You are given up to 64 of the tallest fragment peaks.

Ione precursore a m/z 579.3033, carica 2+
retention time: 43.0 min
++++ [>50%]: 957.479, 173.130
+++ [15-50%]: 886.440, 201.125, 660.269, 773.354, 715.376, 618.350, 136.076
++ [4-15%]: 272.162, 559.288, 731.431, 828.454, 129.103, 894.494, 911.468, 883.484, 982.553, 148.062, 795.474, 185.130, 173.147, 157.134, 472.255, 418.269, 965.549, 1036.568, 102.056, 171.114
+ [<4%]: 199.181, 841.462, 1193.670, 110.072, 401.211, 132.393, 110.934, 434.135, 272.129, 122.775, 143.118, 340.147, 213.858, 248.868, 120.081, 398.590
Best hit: unassigned
Precursor neutral mass: 1156.592 Da

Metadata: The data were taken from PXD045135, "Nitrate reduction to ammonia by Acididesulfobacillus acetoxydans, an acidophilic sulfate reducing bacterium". In terms of species, the sample is from Acididesulfobacillus acetoxydans. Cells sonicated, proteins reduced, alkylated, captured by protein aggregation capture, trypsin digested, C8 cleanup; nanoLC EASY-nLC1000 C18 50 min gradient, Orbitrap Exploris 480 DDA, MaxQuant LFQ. Recorded for this sample: strain: DSM 29876; material: cells; medium: anoxic basal medium with glycerol and yeast extract; time: mid-exponential phase; treatment: nitrate as electron acceptor (20 mM nitrate). Protease for the digest: trypsin. MS instrument: Orbitrap Exploris 480 | fragmentation: HCD.